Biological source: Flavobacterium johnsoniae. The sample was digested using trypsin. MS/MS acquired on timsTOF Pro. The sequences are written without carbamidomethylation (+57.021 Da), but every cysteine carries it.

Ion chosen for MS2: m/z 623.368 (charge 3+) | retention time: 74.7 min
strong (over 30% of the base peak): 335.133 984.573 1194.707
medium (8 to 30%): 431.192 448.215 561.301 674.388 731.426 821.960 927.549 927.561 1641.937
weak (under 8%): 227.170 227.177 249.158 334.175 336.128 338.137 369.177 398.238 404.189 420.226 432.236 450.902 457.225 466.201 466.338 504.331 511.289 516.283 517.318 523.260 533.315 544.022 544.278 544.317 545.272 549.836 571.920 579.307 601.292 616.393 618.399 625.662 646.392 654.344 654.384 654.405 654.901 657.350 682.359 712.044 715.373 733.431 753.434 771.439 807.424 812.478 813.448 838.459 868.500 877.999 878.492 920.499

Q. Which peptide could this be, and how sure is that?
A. IINGYIPIGPVDLDLKK [99%]

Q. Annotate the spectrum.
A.
1194.707: y11
984.573: y9
335.133: int. NGY
731.426: y6
448.215: int. INGY
674.388: b6
927.549: y8
561.301: b5
1641.937: y15
771.439: b7
398.238: b4
654.405: y12(2+)
657.350: b6-17
616.393: y5
369.177: int. GPVD
646.392: a6
334.175: int. GYI
544.278: b5-17
812.478: y7-18
227.177: b2
753.434: b7-18
457.225: int. DLDL
877.999: y16(2+)